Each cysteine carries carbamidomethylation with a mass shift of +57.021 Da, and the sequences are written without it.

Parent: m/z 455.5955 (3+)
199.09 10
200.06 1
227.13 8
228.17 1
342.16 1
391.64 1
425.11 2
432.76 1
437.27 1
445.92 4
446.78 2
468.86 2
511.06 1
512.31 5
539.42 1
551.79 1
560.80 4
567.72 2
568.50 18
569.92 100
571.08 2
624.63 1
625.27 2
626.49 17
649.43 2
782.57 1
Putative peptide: LLDSSTVTHLFK[Label:2H(4)] (0.99)
Mods: a SILAC label on K12; Elemental formula: C62H97[2H]4N15O19; Precursor mass error: -0.2 ppm; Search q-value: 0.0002; From protein: Proteasome subunit alpha type-6 (PSMA6, P60900); Neutral mass: 1363.765 Da; Residues the ladder does not order: T6-K12
Interpreted peaks:
- 425.11: y7++
- 512.31: y9++ +SS
- 569.92: y10++ +D
- 626.49: y11++ +L
- 227.13: b2 +LL
- 560.80: y10-H2O++
- 199.09: a2

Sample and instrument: The analysed material came from Homo sapiens. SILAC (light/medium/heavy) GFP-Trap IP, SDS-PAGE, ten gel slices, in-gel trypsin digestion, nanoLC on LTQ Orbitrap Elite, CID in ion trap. Conditions of this sample: strain: Flp-In T-REx 293; material: cells; time: 3 h induction. Proteolysis was carried out with trypsin. Instrument for these spectra: LTQ Orbitrap Elite. Fragment tolerance: 0.5 m/z.